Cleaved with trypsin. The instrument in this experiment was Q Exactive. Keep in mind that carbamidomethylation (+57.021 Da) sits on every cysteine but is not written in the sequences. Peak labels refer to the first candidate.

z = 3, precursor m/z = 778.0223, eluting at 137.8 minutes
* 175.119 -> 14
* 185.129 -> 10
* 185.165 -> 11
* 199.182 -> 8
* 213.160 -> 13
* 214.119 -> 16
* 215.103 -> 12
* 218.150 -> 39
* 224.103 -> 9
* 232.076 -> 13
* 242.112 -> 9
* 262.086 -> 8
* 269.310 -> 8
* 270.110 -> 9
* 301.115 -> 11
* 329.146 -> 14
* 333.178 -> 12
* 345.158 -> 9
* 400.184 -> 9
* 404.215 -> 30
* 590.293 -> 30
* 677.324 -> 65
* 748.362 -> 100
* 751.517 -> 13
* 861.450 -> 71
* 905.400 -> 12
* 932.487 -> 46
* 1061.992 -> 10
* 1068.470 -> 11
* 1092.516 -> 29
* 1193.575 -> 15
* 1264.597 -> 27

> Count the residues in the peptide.
Residue count: 23.

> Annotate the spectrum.
y2	218.150
y3	333.178
y4	404.215
y5	590.293
y6	677.324
y7	748.362
y8	861.450
y9	932.487
y10	1092.516
y11	1193.575
y12	1264.597
b3	214.119
b4	329.146
b5	400.184
b10	905.400
b11	1068.470
internal-AL	185.129
internal-VD	215.103
internal-CA	232.076
internal-TC	262.086
internal-CAL	345.158

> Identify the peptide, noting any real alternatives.
GGVDADTAFAYATCALASWADAK [very high]